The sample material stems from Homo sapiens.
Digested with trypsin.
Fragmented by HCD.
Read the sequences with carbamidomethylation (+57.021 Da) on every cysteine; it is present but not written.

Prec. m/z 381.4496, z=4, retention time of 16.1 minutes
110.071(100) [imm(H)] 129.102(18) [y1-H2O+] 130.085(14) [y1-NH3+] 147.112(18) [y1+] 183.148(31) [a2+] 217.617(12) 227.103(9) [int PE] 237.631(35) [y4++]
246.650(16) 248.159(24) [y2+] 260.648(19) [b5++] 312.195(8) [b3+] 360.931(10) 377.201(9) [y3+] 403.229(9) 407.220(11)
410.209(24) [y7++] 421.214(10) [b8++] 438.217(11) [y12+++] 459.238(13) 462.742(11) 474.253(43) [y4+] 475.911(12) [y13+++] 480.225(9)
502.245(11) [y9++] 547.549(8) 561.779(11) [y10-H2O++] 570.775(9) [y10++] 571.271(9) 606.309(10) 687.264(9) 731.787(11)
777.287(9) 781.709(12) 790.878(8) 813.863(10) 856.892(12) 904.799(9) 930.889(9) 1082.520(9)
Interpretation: PLTAHSPHAHPETK, 99%
Calculated mass: 1521.7688 Da
Species: Homo sapiens
Order not fixed by the main ion series: S6-P7, A9-H10